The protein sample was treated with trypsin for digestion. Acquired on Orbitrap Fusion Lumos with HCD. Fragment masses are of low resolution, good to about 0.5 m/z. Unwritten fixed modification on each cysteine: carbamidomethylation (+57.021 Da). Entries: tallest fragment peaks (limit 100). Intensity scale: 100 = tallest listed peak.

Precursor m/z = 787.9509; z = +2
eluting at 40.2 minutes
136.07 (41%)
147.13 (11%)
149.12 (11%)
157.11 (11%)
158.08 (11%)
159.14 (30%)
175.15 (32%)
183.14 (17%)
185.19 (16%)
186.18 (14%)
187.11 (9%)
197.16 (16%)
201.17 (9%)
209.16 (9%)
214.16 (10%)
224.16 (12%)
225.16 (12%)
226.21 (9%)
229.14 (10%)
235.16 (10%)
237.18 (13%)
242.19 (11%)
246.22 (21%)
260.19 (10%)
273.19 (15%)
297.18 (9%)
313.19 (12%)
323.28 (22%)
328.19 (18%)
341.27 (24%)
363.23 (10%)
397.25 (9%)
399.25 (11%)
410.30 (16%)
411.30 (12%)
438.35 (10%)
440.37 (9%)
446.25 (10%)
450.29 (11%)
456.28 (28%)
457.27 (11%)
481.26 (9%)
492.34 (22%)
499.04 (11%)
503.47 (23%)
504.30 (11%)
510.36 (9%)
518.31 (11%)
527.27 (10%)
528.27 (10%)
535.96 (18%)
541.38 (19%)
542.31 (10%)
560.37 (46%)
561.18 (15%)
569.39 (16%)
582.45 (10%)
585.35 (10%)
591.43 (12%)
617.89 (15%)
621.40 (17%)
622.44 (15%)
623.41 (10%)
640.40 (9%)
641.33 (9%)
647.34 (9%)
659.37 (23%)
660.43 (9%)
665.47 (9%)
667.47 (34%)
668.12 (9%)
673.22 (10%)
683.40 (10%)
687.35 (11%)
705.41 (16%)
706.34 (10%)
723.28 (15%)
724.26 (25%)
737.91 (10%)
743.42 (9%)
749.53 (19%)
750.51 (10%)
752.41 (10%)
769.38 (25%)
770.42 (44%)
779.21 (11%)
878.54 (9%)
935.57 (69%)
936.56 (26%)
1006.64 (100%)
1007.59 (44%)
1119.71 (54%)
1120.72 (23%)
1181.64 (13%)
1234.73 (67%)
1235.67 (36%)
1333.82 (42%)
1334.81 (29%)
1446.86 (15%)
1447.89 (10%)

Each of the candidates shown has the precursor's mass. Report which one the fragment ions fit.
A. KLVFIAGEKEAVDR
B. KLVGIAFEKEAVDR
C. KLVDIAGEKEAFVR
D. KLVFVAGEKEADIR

Candidate C: KLVDIAGEKEAFVR.

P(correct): 99%
Marked peaks: 175.15 -> y1 | 492.34 -> y4 | 621.40 -> y5 | 749.53 -> y6 | 878.54 -> y7 | 935.57 -> y8 | 1006.64 -> y9 | 1119.71 -> y10 | 560.37 -> y10 2+ | 1234.73 -> y11 | 617.89 -> y11 2+ | 1333.82 -> y12 | 667.47 -> y12 2+ | 1446.86 -> y13 | 242.19 -> b2 | 341.27 -> b3 | 456.28 -> b4 | 569.39 -> b5 | 640.40 -> b6 | 224.16 -> b2-H2O | 225.16 -> b2-NH3 | 323.28 -> b3-H2O | 438.35 -> b4-H2O | 214.16 -> a2 | 541.38 -> a5 | 779.21 -> prec-H2O 2+ | 457.27 -> b4 isotope | 750.51 -> y6 isotope | 936.56 -> y8 isotope | 1007.59 -> y9 isotope | 1120.72 -> y10 isotope | 1235.67 -> y11 isotope | 1334.81 -> y12 isotope | 1447.89 -> y13 isotope